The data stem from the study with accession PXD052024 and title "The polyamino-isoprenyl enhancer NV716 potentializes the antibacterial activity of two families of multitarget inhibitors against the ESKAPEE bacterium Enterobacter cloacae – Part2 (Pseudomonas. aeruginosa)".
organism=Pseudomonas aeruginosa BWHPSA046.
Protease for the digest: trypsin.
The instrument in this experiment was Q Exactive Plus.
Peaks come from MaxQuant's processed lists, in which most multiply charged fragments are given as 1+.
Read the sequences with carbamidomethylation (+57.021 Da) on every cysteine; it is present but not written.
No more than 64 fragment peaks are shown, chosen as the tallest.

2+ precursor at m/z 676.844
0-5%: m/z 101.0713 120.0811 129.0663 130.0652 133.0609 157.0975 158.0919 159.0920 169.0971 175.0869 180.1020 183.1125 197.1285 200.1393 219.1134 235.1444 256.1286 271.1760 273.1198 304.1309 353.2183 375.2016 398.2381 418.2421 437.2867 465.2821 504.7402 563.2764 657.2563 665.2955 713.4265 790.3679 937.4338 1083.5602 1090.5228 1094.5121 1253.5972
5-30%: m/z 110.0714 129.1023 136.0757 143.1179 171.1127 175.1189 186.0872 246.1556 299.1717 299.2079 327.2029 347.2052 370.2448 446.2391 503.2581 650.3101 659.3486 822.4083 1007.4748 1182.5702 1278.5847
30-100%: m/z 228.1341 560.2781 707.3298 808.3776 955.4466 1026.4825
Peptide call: VAGVAFTGSTDTAR
Chance of being right: 0.99
Mods: none | Bond coverage: 11 of 13 | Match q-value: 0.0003 | Observed mass: 1351.673 Da
Matched peaks: y1 175.12 | y2 246.16 | y3 347.21 | y5 563.28 | y6 650.31 | y7 707.33 | y8 808.38 | y9 955.45 | y10 1026.48 | y12 1182.57 | b2 171.11 | b3 228.13 | b4 327.20 | b5 398.24 | y1-NH3 158.09 | y8-H2O 790.37 | y9-H2O 937.43 | y10-H2O(2+) 504.74 | a2 143.12 | a3 200.14 | a4 299.21 | a5 370.24 | int AG-CO 101.07 | int AG 129.07 | int GV-CO 129.10 | int GV 157.10 | int AF 219.11 | int AGVA 299.17 | int GVAF 375.20 | imm. F 120.08